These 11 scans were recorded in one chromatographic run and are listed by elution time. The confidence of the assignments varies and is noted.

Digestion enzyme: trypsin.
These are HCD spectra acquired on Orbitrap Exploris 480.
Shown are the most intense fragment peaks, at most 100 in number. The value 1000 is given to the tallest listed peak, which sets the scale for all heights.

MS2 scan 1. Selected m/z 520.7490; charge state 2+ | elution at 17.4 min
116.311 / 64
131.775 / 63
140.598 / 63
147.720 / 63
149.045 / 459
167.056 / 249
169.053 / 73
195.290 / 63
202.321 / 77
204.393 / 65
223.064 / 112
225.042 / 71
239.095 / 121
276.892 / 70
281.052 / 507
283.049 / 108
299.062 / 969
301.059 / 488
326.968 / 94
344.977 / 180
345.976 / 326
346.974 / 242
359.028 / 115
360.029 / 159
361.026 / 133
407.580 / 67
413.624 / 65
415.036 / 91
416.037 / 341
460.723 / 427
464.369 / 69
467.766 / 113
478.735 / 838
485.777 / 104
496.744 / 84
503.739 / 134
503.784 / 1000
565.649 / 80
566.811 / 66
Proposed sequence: none found
Observed mass: 1039.483 Da

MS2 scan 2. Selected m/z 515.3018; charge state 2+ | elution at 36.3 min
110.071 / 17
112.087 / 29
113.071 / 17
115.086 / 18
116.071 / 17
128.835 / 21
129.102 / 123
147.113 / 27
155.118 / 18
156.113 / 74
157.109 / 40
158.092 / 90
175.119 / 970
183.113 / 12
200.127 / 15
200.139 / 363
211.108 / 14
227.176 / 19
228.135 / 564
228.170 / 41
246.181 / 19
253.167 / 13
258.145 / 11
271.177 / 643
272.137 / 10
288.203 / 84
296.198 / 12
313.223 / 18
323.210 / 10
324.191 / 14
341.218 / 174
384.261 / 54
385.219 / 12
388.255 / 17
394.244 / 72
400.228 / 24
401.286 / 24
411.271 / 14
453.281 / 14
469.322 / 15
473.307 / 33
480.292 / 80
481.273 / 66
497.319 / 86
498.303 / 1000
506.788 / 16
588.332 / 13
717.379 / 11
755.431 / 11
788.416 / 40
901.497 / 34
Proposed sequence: KLAEAEIQK
ID confidence: 90%
Formula: C45H80N12O15
Observed mass: 1028.589 Da
Residues whose order the peaks leave open: A5-E6
Annotation: 147.113 y1, 388.255 y3, 588.332 y5, 717.379 y6, 788.416 y7, 901.497 y8, 313.223 b3, 755.431 b7, 129.102 y1-18, 258.145 y2-17, 296.198 b3-17, 506.788 precursor-17^2

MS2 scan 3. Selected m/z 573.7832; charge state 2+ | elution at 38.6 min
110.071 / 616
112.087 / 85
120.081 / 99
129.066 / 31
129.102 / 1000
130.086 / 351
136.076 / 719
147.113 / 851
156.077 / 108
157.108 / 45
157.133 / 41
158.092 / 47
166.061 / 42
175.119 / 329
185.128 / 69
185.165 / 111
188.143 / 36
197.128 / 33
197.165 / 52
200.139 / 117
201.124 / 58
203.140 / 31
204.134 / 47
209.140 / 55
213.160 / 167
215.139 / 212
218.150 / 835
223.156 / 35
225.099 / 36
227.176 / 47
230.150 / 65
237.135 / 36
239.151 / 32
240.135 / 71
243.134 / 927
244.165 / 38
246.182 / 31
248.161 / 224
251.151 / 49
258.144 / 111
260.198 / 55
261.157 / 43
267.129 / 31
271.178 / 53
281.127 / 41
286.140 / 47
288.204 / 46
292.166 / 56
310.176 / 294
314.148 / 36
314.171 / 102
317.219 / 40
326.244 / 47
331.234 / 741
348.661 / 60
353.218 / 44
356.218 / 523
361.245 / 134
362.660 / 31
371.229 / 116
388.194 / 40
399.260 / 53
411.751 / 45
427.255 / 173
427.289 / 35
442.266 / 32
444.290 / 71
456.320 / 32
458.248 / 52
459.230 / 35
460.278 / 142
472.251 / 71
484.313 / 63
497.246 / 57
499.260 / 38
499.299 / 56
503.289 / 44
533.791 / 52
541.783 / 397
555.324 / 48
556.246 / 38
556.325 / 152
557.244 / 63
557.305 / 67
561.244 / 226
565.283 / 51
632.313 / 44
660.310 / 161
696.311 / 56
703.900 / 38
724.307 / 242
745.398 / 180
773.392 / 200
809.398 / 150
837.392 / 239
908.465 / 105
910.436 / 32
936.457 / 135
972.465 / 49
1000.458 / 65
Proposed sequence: REM[Oxidation]QYLYK
ID confidence: 30%
Observed mass: 1145.552 Da
Annotation: 147.113 y1, 310.176 y2, 561.244 b4, 281.127 b4^2, 724.307 b5, 362.660 b5^2, 837.392 b6, 1000.458 b7, 129.102 y1-18, 130.086 y1-17, 292.166 y2-18, 497.246 b4-64, 660.310 b5-64, 773.392 b6-64, 936.457 b7-64, 696.311 a5, 809.398 a6, 972.465 a7, 541.783 precursor-64^2, 112.087 imm(R-17), 136.076 imm(Y)

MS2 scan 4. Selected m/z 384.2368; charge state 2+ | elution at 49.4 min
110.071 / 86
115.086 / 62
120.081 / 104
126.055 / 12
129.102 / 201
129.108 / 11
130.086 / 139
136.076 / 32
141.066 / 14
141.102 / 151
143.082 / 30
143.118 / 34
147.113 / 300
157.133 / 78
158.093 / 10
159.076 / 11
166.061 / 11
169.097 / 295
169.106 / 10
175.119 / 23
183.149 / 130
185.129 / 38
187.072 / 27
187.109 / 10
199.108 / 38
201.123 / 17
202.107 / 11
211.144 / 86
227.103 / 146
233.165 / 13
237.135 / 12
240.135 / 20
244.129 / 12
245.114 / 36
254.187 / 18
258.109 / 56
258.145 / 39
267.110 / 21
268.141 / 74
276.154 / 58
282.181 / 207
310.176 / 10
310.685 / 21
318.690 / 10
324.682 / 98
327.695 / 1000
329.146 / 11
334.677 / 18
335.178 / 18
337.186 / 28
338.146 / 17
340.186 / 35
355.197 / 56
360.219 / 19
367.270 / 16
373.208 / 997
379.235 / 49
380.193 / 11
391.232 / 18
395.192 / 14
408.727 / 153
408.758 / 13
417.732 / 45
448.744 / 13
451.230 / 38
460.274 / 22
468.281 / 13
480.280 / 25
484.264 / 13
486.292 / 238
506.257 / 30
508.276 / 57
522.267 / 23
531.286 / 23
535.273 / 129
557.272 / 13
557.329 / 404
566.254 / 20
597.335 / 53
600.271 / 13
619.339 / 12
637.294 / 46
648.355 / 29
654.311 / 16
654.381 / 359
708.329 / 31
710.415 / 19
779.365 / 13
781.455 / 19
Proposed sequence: LPALPEK
ID confidence: 95%
Formula: C36H62N8O10
Observed mass: 766.459 Da
Residues whose order the peaks leave open: none
Annotation: 147.113 y1, 276.154 y2, 373.208 y3, 486.292 y4, 557.329 y5, 654.381 y6, 327.695 y6^2, 211.144 b2, 282.181 b3, 129.102 y1-18, 130.086 y1-17, 258.145 y2-18, 355.197 y3-18, 468.281 y4-18, 318.690 y6-18^2, 183.149 a2, 254.187 a3, 141.102 internal PA-28, 157.133 internal AL-28, 169.097 internal PA, 185.129 internal AL, 199.108 internal PE-28, 227.103 internal PE, 340.186 internal LPE, 379.235 internal PALP, 508.276 internal PALPE

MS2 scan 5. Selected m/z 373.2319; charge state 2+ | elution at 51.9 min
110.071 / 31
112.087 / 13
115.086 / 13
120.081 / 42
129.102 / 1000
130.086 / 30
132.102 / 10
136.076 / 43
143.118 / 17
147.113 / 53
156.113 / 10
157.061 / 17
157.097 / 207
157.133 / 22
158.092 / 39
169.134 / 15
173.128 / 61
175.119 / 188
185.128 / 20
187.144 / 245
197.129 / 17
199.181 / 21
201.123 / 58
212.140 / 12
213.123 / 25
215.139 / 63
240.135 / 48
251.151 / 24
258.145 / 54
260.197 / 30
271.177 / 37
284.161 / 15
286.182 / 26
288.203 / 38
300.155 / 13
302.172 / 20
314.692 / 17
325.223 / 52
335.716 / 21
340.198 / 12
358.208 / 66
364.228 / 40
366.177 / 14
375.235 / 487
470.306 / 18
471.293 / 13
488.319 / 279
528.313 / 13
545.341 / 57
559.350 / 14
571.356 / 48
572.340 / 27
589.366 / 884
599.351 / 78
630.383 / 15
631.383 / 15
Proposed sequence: GVTLSLR
ID confidence: 85%
Formula: C32H60N10O10
Observed mass: 744.449 Da
Residues whose order the peaks leave open: G1-V2
Annotation: 175.119 y1, 288.203 y2, 375.235 y3, 488.319 y4, 589.366 y5, 157.097 b2, 258.145 b3, 158.092 y1-17, 271.177 y2-17, 358.208 y3-17, 470.306 y4-18, 471.293 y4-17, 572.340 y5-17, 286.182 y5-18^2, 335.716 y6-18^2, 240.135 b3-18, 129.102 a2, 364.228 precursor-18^2, 173.128 internal VT-28, 187.144 internal TL-28, 197.129 internal TL-18, 201.123 internal VT, 215.139 internal TL, 284.161 internal TLS-18, 302.172 internal TLS, 112.087 imm(R-17)

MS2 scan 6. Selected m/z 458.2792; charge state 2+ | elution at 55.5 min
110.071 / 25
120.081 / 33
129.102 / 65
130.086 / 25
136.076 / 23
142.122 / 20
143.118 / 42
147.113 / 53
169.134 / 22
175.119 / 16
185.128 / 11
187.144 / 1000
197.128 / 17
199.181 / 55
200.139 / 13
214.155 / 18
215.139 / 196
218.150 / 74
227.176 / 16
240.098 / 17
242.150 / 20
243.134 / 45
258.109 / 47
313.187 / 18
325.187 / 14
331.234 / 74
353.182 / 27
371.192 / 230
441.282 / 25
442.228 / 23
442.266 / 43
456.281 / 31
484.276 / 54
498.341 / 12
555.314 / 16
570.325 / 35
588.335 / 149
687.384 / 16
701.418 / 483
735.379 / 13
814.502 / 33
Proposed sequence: TLLEQIAK
ID confidence: 98%
Formula: C41H74N10O13
Observed mass: 914.544 Da
Residues whose order the peaks leave open: E4-Q5
Annotation: 147.113 y1, 218.150 y2, 331.234 y3, 588.335 y5, 701.418 y6, 814.502 y7, 215.139 b2, 129.102 y1-18, 130.086 y1-17, 200.139 y2-18, 441.282 y4-18, 442.266 y4-17, 570.325 y5-18, 197.128 b2-18, 187.144 a2, 185.128 internal IA, 199.181 internal LL-28, 214.155 internal QI-28, 227.176 internal LL, 240.098 internal EQ-18, 242.150 internal QI, 243.134 internal LE, 258.109 internal EQ, 313.187 internal QIA, 353.182 internal LEQ-18, 371.192 internal LEQ, 442.228 internal EQIA, 484.276 internal LLEQ

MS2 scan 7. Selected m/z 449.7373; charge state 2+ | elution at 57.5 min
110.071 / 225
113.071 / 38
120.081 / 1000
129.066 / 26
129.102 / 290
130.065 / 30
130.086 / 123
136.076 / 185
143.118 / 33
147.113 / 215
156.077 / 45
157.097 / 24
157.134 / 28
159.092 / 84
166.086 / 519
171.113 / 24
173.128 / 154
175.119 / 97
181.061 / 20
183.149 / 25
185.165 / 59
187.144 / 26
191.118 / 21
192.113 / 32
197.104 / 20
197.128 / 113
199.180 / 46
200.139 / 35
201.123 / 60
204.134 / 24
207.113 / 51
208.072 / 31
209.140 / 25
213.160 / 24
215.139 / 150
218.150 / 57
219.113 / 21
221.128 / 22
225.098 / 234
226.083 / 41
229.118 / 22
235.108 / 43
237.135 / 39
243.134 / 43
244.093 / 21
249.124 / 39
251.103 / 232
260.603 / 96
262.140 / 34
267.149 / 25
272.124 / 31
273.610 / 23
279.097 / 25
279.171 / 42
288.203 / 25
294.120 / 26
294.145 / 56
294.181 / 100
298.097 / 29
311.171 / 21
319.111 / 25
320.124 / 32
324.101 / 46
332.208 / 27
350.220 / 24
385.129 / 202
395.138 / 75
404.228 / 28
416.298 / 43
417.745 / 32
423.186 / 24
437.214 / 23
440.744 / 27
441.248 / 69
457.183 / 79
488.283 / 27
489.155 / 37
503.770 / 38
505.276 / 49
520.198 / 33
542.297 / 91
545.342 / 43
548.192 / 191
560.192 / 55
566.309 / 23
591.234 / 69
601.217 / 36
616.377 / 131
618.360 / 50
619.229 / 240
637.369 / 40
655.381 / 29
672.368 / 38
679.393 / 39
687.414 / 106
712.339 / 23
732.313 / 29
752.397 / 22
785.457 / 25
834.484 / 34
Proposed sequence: ENITFFK
ID confidence: 75%
Observed mass: 897.460 Da
Annotation: 147.113 y1, 294.181 y2, 441.248 y3, 542.297 y4, 655.381 y5, 244.093 b2, 129.102 y1-18, 130.086 y1-17, 637.369 y5-18, 752.397 y6-17, 226.083 b2-18, 120.081 imm(F)
Further peaks fit a co-eluting peptide: ELVGDFAAEIRK (3+), giving 243.134 b2, 416.298 y3, 545.342 y4, 616.377 y5, 687.414 y6, 834.484 y7

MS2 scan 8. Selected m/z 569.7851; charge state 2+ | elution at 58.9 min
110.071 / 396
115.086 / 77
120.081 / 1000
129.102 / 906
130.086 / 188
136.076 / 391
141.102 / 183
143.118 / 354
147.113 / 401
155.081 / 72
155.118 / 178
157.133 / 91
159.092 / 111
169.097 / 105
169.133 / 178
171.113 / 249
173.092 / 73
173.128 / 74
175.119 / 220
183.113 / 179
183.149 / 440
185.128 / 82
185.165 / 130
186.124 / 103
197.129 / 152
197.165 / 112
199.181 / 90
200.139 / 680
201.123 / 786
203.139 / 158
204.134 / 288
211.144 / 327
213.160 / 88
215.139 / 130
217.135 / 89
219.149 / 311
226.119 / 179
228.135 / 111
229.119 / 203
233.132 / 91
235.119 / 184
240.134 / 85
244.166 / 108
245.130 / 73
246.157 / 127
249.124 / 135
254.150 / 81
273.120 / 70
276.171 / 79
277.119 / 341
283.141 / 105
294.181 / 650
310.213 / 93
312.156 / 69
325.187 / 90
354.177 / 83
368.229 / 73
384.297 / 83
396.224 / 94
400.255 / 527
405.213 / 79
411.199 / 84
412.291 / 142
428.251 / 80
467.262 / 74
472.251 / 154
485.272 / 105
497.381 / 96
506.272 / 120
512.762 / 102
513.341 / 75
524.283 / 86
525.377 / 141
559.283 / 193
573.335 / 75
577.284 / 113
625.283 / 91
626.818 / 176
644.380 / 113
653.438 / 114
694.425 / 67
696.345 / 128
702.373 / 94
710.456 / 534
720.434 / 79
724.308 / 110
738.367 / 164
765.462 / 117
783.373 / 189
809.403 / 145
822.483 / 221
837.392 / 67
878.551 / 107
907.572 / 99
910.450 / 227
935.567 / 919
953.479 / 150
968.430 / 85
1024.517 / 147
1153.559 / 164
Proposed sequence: DITALEDYAK
ID confidence: 90%
Formula: C50H79N11O19
Observed mass: 1137.556 Da
Residues whose order the peaks leave open: D1-I2, E6-A9
Annotation: 147.113 y1, 625.283 y5, 738.367 y6, 809.403 y7, 910.450 y8, 229.119 b2, 129.102 y1-18, 130.086 y1-17, 200.139 y2-18, 312.156 b3-18, 201.123 a2, 136.076 imm(Y)

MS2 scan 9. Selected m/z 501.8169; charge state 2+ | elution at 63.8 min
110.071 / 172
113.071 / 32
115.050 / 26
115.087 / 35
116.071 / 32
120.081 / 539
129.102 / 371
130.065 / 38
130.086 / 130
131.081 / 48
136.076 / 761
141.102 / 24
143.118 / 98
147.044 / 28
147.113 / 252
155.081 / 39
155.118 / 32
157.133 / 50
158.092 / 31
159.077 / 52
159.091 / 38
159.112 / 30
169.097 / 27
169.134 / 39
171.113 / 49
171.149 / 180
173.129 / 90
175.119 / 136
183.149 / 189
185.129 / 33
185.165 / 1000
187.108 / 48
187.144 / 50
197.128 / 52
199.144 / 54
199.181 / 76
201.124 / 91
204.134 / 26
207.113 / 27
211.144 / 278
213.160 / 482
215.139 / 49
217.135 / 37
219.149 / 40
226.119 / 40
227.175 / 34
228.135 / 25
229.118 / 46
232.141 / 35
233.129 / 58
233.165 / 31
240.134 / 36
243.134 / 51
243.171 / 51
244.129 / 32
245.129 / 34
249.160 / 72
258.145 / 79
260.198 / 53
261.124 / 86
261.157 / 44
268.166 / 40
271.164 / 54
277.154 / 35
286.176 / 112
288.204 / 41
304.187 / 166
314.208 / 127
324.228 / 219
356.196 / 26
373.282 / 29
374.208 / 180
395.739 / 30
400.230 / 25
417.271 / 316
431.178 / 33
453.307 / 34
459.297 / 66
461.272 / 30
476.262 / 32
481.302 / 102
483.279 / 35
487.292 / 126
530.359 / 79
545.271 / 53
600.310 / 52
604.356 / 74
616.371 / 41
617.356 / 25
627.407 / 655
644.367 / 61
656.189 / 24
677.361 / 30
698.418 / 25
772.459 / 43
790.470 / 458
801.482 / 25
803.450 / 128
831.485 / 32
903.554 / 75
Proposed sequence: not identified
Observed mass: 1001.619 Da

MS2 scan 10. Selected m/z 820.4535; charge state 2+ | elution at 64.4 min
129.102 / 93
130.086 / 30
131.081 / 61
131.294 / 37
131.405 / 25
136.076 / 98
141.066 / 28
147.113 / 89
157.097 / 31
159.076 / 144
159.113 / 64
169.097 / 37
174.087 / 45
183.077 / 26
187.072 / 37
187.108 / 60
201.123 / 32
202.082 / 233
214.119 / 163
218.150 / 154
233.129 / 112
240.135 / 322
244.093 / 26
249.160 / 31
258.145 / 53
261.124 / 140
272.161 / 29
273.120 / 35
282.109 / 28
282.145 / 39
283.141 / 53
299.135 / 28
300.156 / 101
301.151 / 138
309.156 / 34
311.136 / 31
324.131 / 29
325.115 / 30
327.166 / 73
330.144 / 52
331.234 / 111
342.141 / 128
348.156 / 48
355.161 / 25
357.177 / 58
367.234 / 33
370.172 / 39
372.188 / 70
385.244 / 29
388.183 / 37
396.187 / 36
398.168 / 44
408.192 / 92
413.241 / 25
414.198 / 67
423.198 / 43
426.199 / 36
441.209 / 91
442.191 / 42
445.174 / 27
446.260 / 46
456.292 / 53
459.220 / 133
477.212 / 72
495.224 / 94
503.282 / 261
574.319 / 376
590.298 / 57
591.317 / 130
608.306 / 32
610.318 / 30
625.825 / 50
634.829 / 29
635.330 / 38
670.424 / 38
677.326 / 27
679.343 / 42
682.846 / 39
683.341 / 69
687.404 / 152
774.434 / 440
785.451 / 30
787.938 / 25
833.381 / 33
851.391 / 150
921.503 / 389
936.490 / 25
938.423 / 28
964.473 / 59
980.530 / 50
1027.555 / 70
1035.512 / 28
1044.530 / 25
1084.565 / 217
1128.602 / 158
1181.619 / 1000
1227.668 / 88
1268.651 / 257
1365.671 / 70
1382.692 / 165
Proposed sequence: EGLIVTGNADTLPLAR
ID confidence: 80%
Observed mass: 1638.892 Da
Annotation: 456.292 y4, 670.424 y6, 785.451 y7, 1027.555 y10, 1128.602 y11, 1227.668 y12, 187.072 b2, 300.156 b3, 413.241 b4, 282.145 b3-18, 159.076 a2, 272.161 a3, 385.244 a4

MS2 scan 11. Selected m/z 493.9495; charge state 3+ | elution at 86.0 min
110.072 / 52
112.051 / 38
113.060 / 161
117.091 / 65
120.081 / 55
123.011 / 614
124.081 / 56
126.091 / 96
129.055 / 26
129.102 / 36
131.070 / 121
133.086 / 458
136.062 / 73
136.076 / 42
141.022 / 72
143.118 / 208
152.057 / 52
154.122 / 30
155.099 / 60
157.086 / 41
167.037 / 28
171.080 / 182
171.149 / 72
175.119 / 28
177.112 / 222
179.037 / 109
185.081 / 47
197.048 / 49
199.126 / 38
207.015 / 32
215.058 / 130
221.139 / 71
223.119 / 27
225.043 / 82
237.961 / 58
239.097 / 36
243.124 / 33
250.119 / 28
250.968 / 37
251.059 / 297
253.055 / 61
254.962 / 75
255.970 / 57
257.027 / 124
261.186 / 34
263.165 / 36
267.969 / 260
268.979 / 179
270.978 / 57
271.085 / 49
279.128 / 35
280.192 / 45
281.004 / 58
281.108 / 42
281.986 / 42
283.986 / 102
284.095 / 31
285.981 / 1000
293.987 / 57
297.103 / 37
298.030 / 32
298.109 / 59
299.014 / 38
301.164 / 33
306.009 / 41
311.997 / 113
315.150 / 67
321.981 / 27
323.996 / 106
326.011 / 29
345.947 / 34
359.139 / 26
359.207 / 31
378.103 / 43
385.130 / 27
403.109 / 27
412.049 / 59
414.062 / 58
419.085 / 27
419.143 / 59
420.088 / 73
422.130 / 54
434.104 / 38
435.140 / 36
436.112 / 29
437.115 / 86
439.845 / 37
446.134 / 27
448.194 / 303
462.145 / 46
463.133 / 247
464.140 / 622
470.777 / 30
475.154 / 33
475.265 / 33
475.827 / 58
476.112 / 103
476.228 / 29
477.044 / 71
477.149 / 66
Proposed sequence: none found
Observed mass: 1478.827 Da